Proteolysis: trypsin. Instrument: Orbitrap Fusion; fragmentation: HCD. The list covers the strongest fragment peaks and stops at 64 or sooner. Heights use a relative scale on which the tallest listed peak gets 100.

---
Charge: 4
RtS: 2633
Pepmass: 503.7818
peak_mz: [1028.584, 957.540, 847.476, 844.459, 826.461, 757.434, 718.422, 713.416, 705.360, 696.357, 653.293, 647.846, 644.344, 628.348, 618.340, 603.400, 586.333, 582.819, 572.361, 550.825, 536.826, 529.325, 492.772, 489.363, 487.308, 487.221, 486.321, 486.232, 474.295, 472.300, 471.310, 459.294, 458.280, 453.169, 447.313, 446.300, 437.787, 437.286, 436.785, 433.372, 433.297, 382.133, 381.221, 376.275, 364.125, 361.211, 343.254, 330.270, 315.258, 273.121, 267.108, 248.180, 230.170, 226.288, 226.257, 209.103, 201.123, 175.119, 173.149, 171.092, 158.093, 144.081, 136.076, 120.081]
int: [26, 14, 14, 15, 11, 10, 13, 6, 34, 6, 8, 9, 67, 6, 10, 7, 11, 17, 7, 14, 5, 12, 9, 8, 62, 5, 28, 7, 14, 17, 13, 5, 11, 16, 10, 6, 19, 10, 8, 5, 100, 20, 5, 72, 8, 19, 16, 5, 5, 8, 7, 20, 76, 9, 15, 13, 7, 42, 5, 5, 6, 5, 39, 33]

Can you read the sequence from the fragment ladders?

The precursor sits at m/z 503.7818 with charge 4+, so the neutral mass is 2011.098 Da.

y series from the C-terminal end, starting value H2O + H+ (19.018):
y1 376.275: +357.257 = K(+229.16)
y2 433.297: +57.022 = G
y4 603.400: +170.103 = a gap consistent with A + V, or G + L/I
y5 718.422: +115.022 = D
y6 847.476: +129.054 = E
What is left from the last y ion to MH+: 1164.63 = a stretch that the mass alone does not identify

b ions in order from the N-terminus, measured from a proton (1.007):
b1 343.254: +342.247 = L/I with the terminal +229.16
b2 472.300: +129.046 = E
b3 529.325: +57.025 = G
b4 644.344: +115.019 = D
b5 757.434: +113.090 = L/I
b6 844.459: +87.025 = S
b7 957.540: +113.081 = L/I
b8 1028.584: +71.044 = A

Joining the ladders at b 1028.584 and y 847.476: 137.05 = H

Together the steps give [TMT6plex]-LEGDLSLAHED<gap 170.103>GK[TMT6plex], with each open stretch written as its mass. L is written for L/I.

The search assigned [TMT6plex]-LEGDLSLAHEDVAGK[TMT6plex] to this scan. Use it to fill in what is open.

The gap of 170.103 is VA, calculated 170.106.
Peptide mass: 2011.099 Da (calculated).

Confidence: 99%
Interpreted peaks: y2 (433.297) | cleaved tag (230.170) | y1 (376.275) | b4 (644.344) | y3-NH3 (487.308) | b11^2+ (705.360) | y3-H2O (486.321) | b8 (1028.584) | int. HED (382.133) | b2 (472.300) | b1 (343.254) | b6 (844.459) | y6 (847.476) | b7 (957.540) | int. AH (209.103) | y5 (718.422) | b3 (529.325) | b6-H2O (826.461) | b5 (757.434) | b10^2+ (647.846) | y7^2+ (492.772) | int. HED-H2O (364.125) | int. LS (201.123) | int. HE (267.108) | y4 (603.400) | b11-H2O^2+ (696.357) | y10^2+ (628.348) | a1 (315.258)